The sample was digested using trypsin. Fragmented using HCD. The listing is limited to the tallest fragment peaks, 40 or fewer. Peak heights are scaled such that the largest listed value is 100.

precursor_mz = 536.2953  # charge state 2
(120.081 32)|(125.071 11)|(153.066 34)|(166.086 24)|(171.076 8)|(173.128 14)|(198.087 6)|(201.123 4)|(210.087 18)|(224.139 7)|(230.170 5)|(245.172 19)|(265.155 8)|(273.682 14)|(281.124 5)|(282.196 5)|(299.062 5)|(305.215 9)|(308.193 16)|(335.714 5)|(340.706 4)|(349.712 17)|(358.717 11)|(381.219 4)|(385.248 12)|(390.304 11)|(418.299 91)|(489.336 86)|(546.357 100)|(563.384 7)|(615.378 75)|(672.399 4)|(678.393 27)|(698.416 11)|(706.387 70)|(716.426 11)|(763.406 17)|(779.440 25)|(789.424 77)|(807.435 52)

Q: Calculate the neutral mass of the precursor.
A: Computed: 1070.576 Da. Method: (m/z − 1.00728) × 2.

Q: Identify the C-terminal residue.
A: It is phenylalanine (F).

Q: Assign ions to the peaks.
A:
- 166.086: y1
- 265.155: y2
- 418.299: b1
- 489.336: b2
- 546.357: b3
- 706.387: b4
- 807.435: b5
- 789.424: b5-18
- 390.304: a1
- 678.393: a4
- 779.440: a5
- 173.128: int TV-28
- 201.123: int TV
- 120.081: F immonium
- 305.215: intact tag

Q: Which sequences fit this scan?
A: (tmtpro)-LAGC(cam)TVF 99%

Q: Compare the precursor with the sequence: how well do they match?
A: Theory gives m/z 536.2950; the error is then +0.5 ppm.

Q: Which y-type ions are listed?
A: y1 and y2.

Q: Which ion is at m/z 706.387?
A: That's b4 at m/z 706.387, in other words the first 4 residues (LAGC), charge 1+.